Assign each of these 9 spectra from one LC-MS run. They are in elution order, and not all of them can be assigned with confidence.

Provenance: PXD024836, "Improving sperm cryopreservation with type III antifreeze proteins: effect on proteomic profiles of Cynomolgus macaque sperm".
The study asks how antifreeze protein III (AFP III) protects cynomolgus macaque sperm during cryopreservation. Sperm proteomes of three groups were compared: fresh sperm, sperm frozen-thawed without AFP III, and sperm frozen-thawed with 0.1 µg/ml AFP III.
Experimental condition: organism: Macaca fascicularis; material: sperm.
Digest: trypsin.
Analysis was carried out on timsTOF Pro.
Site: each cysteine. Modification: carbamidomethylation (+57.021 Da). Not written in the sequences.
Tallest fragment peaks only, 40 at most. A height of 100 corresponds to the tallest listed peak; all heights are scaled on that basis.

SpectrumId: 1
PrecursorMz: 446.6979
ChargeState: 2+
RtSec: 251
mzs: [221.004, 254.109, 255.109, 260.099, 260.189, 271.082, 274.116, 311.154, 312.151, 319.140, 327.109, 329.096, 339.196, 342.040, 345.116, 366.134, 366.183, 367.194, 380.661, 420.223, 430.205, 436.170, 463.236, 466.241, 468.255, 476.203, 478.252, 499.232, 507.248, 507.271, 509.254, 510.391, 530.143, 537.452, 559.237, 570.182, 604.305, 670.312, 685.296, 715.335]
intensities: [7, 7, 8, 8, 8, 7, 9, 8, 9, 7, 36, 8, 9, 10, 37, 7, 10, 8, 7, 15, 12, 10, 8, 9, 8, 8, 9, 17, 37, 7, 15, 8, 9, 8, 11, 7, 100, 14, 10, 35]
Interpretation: none found

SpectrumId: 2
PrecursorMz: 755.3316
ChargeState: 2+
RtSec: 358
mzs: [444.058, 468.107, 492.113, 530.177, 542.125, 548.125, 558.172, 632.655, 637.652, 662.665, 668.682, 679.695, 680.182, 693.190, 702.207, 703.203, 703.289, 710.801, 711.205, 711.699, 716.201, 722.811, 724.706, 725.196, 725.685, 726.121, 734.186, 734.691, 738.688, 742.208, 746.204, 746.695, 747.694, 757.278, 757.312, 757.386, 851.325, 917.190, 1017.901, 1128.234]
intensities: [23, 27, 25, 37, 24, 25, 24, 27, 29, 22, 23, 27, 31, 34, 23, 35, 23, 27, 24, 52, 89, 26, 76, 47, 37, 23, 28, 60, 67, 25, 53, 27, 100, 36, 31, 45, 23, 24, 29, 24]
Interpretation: not identified

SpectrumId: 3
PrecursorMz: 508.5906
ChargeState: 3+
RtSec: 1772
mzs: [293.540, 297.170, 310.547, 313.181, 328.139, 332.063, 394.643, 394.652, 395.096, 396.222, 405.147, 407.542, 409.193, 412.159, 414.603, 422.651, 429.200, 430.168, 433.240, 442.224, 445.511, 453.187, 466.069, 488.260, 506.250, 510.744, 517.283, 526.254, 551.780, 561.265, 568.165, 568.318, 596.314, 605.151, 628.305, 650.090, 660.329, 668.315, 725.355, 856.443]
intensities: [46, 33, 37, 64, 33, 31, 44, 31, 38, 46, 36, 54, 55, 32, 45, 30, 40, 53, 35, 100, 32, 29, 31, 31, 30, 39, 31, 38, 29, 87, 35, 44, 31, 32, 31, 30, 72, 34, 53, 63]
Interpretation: none found

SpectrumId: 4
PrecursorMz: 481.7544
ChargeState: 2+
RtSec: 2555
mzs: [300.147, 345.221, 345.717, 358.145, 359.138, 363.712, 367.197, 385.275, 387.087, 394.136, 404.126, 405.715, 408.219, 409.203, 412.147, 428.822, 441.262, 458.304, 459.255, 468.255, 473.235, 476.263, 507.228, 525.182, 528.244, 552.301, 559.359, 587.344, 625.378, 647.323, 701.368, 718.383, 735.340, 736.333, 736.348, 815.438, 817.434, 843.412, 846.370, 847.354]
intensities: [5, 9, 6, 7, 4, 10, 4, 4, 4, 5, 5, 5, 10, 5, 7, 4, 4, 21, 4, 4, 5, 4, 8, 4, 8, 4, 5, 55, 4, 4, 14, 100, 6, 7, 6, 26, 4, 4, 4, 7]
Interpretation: FPMELGIR 0.95
Calculated mass: 961.5055 Da | Precursor error: -11.7 ppm | Cleavages seen: 5 of 7
Fragment annotation: 345.221: y3 | 408.219: y7++ | 458.304: y4 | 473.235: precursor-NH3++ | 528.244: internal-PMELG | 587.344: y5 | 718.383: y6 | 815.438: y7

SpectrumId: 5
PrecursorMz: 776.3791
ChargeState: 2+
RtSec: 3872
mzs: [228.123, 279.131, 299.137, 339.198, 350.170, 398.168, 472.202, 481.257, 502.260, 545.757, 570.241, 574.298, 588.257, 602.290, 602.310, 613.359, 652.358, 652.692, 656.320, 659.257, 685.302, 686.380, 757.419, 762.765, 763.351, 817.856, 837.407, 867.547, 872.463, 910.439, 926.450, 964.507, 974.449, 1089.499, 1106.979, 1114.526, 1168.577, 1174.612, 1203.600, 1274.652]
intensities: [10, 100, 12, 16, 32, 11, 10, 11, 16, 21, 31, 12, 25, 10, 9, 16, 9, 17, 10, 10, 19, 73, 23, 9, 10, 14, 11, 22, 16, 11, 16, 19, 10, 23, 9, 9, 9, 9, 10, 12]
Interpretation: unknown

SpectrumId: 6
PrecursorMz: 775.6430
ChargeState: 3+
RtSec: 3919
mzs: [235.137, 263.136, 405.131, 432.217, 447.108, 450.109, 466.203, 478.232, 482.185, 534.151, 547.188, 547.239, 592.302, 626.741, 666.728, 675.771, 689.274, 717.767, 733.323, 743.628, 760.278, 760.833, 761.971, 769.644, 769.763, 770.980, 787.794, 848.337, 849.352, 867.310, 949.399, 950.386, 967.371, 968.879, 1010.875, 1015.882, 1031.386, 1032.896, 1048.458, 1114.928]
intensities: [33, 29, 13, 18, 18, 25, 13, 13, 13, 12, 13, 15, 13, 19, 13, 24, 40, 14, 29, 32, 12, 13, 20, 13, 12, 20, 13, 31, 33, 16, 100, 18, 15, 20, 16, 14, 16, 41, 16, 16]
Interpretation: unknown

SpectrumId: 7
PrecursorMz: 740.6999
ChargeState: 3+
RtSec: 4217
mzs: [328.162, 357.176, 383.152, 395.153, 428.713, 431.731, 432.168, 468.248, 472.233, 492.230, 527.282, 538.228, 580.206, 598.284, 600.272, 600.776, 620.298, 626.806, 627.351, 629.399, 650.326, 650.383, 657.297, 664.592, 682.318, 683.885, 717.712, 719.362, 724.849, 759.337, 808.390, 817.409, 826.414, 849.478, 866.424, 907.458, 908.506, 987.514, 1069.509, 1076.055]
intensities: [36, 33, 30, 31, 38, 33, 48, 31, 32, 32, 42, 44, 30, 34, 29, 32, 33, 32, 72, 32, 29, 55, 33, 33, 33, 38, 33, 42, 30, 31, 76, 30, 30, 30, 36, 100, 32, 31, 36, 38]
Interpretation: no peptide assigned

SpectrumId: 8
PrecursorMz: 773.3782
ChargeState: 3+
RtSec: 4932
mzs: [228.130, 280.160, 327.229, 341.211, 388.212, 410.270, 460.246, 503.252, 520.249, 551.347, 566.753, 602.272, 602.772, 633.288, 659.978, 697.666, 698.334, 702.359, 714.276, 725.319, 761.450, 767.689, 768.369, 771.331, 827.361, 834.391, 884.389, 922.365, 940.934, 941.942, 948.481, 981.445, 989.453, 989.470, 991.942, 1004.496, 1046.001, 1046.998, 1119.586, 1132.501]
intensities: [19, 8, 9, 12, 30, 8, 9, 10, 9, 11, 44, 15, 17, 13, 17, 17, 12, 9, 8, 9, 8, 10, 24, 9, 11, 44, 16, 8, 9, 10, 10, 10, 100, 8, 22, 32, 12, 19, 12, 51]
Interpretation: unassigned

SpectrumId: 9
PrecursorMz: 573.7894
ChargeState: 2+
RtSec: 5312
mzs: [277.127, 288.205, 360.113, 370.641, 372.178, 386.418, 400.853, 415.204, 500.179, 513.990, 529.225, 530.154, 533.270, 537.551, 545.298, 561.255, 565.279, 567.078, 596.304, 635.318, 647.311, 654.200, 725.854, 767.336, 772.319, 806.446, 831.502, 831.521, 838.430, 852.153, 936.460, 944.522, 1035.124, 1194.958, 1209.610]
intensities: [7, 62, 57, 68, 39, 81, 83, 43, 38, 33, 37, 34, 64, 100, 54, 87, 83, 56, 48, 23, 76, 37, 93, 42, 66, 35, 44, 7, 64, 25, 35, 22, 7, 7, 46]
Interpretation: unassigned